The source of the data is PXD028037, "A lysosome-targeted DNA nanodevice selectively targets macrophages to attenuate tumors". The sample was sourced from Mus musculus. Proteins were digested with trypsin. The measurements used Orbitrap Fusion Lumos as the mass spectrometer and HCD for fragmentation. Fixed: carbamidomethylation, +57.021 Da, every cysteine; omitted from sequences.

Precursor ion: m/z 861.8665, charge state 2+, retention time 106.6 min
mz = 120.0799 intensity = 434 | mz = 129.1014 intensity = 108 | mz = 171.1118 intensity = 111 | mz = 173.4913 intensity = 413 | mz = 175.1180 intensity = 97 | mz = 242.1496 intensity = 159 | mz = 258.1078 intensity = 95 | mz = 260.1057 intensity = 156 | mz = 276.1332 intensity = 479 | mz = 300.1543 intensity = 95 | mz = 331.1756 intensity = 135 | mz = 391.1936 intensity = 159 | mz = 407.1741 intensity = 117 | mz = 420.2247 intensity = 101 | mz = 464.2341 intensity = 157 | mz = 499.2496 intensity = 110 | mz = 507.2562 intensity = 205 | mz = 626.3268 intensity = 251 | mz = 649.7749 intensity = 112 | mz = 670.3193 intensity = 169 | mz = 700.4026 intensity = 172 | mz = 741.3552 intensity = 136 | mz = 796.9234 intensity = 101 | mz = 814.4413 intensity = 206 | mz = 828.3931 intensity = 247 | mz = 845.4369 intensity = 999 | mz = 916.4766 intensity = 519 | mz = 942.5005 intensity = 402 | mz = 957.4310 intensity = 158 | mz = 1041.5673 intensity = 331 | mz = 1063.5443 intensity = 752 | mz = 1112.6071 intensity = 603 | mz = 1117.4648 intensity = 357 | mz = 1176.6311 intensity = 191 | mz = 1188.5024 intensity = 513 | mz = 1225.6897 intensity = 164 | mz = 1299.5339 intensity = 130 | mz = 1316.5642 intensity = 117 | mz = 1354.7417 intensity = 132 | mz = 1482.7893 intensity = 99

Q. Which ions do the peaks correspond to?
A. 120.0799: immonium F, 129.1014: y(1)-H2O, 276.1332: b(3), 407.1741: b(4), 420.2247: y(3), 507.2562: y(4), 649.7749: y(11)-H2O++, 670.3193: y(5), 741.3552: y(6), 828.3931: y(7), 957.4310: y(8), 1117.4648: y(9), 1188.5024: y(10), 1299.5339: y(11)-NH3, 1316.5642: y(11)

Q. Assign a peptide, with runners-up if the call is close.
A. AGFMQACESAYSSWK (confidence 99%)
Probable co-eluting peptide: LGESCIFAPANVTSEK (2+), giving 171.1118: b(2), 300.1543: b(3), 464.2341: y(4), 845.4369: y(8), 916.4766: y(9), 1063.5443: y(10), 1176.6311: y(11)